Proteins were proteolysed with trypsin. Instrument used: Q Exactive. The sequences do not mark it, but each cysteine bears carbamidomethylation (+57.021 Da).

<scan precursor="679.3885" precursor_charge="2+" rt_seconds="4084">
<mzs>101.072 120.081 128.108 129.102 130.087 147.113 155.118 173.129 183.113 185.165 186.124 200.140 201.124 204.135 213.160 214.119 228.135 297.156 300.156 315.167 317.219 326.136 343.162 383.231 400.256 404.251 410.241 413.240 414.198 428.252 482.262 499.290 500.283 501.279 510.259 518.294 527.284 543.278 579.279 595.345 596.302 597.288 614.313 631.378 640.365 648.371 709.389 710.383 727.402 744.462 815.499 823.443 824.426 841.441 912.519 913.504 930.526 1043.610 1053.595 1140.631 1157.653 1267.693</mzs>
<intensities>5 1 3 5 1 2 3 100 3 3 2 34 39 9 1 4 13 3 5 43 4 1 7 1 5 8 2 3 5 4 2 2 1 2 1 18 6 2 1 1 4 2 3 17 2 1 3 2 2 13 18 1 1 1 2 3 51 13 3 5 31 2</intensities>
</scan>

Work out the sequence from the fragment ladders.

A precursor at m/z 679.3885 with charge 2+ means a neutral mass of 1356.762 Da.

The y ladder begins at 19.018 (water plus a proton) and is read from the C-terminus:
y1 147.113: +128.095 = K
y2 204.135: +57.022 = G
y3 317.219: +113.084 = L/I
y4 404.251: +87.032 = S
y5 518.294: +114.043 = N
y6 631.378: +113.084 = L/I
y7 744.462: +113.084 = L/I
y8 815.499: +71.037 = A
y9 930.526: +115.027 = D
y10 1043.610: +113.084 = L/I
y11 1157.653: +114.043 = N
End of the y ladder to MH+: 200.12 = perhaps L/I + S, or T + V (order unknown)

b ions: N-terminus first, starting mass one proton (1.007):
b2 201.124: +200.117 = perhaps L/I + S, or T + V (order unknown)
b3 315.167: +114.043 = N
b4 428.252: +113.085 = L/I
b5 543.278: +115.026 = D
b6 614.313: +71.035 = A
b7 727.402: +113.089 = L/I

Reading, N- to C-terminus: <200.117>NLDALLNSLGK (unresolved stretches are given as masses). Each L may be isoleucine.

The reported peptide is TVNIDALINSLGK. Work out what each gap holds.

TV accounts for the 200.117 gap (calc. 200.116).
Calculated mass 1356.761 Da; observed 1356.762 Da.

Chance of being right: 0.99
Assigned peaks:
129.102	y1-H2O
130.087	y1-NH3
147.113	y1
173.129	a2
183.113	b2-H2O
186.124	y2-H2O
200.140	NI-CO internal
201.124	b2
204.135	y2
214.119	VN internal
228.135	NI internal
297.156	b3-H2O
300.156	IDA internal
315.167	b3
317.219	y3
343.162	NID internal
400.256	a4
404.251	y4
410.241	b4-H2O
413.240	IDAL internal
414.198	NIDA internal
428.252	b4
500.283	y5-H2O
518.294	y5
543.278	b5
596.302	b6-H2O
597.288	b6-NH3
614.313	b6
631.378	y6
709.389	b7-H2O
710.383	b7-H2O+i
727.402	b7
744.462	y7
815.499	y8
912.519	y9-H2O
913.504	y9-NH3
930.526	y9
1043.610	y10
1140.631	y11-NH3
1157.653	y11